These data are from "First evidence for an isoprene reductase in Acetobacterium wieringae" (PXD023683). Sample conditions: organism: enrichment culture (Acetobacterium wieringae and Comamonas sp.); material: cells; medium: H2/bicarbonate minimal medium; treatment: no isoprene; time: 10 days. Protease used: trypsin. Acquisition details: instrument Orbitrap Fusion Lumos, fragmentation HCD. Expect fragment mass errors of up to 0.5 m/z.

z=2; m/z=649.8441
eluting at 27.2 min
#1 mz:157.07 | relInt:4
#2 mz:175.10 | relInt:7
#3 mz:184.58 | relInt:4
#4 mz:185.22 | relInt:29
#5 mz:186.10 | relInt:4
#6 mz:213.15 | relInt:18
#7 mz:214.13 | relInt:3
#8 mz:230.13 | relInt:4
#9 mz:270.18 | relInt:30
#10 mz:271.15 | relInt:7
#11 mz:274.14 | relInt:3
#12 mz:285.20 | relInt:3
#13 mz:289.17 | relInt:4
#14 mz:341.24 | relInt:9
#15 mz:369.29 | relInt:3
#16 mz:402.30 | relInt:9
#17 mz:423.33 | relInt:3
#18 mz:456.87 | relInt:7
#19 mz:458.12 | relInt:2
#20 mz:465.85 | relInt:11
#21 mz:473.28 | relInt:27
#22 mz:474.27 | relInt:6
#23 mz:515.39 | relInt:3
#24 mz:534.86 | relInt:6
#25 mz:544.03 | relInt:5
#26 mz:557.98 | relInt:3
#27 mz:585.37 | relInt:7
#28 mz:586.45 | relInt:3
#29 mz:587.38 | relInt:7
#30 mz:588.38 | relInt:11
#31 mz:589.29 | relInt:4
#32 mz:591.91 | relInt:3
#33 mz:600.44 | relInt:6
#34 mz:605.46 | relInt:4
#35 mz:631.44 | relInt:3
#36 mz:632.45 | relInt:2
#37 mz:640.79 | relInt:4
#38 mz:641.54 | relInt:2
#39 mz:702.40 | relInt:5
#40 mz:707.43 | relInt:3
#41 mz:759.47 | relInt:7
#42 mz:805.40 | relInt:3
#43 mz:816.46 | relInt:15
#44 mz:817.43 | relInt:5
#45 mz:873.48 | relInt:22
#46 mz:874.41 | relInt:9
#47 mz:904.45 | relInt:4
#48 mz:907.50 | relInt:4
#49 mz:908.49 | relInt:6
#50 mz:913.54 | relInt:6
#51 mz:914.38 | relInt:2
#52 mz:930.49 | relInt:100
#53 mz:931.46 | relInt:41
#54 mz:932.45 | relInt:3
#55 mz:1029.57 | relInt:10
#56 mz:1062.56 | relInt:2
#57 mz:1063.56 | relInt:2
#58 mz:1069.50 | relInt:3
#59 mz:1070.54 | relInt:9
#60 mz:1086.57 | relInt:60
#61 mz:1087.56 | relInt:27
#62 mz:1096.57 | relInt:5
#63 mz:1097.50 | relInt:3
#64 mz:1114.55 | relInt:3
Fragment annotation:
m/z 930.49: y10
m/z 1086.57: y12
m/z 931.46: y10 iso1
m/z 270.18: b3
m/z 185.22: a2
m/z 1087.56: y12 iso1
m/z 473.28: y4
m/z 873.48: y9
m/z 213.15: b2
m/z 816.46: y8
m/z 588.38: y5
m/z 465.85: y10++
m/z 1029.57: y11
m/z 874.41: y9 iso1
m/z 341.24: a4
m/z 402.30: y3
m/z 175.10: y1
m/z 759.47: y7
m/z 474.27: y4 iso1
m/z 913.54: y10-NH3
m/z 600.44: y13++
m/z 817.43: y8 iso1
m/z 702.40: y6
m/z 1096.57: a13
m/z 289.17: y2
m/z 589.29: y5 iso1
m/z 157.07: y1-H2O
m/z 515.39: y11++
m/z 369.29: b4
m/z 1069.50: y12-NH3
m/z 914.38: y10-NH3 iso1
Peptide matches: {"VIGVGGGGNN(deam)AINR": 0.65, "VIGVGGGGN(deam)NAINR": 0.30}